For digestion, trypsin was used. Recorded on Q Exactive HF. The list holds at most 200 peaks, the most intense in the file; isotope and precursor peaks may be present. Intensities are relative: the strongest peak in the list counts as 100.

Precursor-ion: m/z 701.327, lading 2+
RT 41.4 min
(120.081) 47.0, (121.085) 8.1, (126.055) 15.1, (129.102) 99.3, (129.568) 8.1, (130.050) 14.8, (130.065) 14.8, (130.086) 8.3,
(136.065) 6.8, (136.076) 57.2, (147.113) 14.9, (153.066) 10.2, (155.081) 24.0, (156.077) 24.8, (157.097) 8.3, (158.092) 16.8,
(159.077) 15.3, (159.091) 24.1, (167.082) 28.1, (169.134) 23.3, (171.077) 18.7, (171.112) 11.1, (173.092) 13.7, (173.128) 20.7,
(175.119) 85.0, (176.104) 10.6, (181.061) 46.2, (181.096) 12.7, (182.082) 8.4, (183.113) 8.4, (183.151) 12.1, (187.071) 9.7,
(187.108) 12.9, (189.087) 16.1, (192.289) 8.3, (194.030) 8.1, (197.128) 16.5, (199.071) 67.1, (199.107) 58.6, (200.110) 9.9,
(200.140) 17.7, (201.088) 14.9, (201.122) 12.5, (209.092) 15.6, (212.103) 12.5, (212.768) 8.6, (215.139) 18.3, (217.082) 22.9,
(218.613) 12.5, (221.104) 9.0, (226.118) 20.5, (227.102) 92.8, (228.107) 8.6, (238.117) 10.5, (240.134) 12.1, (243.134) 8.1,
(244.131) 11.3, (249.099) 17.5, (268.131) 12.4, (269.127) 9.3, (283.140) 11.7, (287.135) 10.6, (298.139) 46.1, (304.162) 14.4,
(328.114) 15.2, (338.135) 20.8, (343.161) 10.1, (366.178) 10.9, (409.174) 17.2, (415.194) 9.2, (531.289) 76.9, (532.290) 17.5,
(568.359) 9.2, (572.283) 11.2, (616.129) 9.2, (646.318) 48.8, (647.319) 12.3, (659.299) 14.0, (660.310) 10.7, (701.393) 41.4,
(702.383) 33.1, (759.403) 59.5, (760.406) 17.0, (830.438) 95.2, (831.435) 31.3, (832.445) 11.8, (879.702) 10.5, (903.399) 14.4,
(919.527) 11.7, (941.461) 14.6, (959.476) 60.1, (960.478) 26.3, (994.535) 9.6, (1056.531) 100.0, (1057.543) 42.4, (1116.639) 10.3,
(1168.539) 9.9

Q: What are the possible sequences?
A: ESEPEALDNLER 99%

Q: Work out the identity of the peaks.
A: [(158.09, "y1-NH3"), (175.12, "y1"), (189.09, "a2"), (199.07, "b2-H2O"), (217.08, "b2"), (287.14, "y2-NH3"), (298.14, "int. PEA"), (304.16, "y2"), (328.11, "b3-H2O"), (343.16, "int. LDN"), (531.29, "y4"), (532.29, "y4 13C"), (646.32, "y5"), (647.32, "y5 13C"), (759.40, "y6"), (760.41, "y6 13C"), (830.44, "y7"), (831.44, "y7 13C"), (832.45, "y7 13C2"), (941.46, "y8-H2O"), (959.48, "y8"), (960.48, "y8 13C"), (1056.53, "y9"), (1057.54, "y9 13C"), (1168.54, "y10-NH3")]

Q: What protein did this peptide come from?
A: Heat shock protein hsp98 (AnigIFM63604_003225, A0A254U4B0, Aspergillus niger), residues 428 to 439; number of other genes with the same peptide: 7.

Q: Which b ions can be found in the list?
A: b2.

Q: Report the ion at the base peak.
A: m/z 1056.531: y9, the last 9 residues (PEALDNLER), charge 1+.